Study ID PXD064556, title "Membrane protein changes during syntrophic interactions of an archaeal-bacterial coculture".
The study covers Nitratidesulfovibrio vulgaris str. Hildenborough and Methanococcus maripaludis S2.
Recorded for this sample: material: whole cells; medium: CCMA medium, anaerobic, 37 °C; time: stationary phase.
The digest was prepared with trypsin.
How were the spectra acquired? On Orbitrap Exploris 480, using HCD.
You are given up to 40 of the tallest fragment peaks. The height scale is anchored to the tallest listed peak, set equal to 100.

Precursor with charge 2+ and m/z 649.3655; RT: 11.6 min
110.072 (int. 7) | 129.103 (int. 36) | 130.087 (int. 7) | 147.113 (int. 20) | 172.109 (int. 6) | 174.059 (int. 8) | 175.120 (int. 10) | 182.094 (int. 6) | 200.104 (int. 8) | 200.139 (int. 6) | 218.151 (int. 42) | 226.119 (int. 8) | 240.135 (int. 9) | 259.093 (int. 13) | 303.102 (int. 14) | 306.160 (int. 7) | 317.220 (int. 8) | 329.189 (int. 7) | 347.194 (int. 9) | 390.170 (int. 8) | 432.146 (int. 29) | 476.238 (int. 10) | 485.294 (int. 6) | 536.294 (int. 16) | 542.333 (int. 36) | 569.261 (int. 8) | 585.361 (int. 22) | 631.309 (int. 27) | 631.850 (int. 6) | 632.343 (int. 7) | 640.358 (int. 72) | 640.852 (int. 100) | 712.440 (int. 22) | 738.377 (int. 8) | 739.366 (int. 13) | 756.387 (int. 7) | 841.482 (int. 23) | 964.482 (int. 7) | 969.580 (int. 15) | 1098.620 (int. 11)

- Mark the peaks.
  y1	147.11
y2	218.15
y3	317.22
y5	542.33
y7	712.44
y8	841.48
y9	969.58
y9(2+)	485.29
y10	1098.62
b2	200.10
b7	756.39
y1-18	129.10
y1-17	130.09
y2-18	200.14
b2-18	182.09
b5-17	569.26
b7-18	738.38
b7-17	739.37
b9-17	964.48
a2	172.11
p-18(2+)	640.36
p-17(2+)	640.85
internal-PQ	226.12

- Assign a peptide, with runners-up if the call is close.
  QAEKEGLPQVAK - near certain